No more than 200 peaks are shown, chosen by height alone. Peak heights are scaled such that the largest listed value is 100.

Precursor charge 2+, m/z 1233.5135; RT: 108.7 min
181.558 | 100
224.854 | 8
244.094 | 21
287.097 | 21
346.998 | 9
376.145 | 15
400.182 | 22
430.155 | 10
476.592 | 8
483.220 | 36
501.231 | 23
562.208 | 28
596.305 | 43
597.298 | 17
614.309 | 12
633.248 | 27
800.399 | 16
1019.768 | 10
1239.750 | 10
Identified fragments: y4 376.145; y6 562.208; y7 633.248; b2 287.097; b3 400.182; b4 501.231; b5 614.309; b6 800.399; y2-H2O 244.094; b4-H2O 483.220; b5-H2O 596.305; b5-NH3 597.298; internal QGDE 430.155
Interpretation: [Carbamidomethyl]-DNLTLWTSDTQGDEAEAGEGGEN, probability 40%

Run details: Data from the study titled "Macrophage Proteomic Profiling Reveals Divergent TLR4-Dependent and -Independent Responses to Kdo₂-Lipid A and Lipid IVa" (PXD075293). Sample source (organism): Mus musculus. Urea lysis, TCEP reduction, iodoacetamide alkylation, overnight trypsin digestion, C18 ZipTip desalting; nano-LC C18 50 cm column, 190 min gradient, Orbitrap Fusion Eclipse, positive mode, data-dependent HCD, label-free. Recorded for this sample: strain: immortalized bone-marrow-derived macrophages (iBMDM); material: cells; genotype: wild type; treatment: Pam3CSK4 priming then transfected Kdo2-lipid A (double stimulation); time: 6 h priming then 24 h transfection. Protease: trypsin. These are HCD spectra.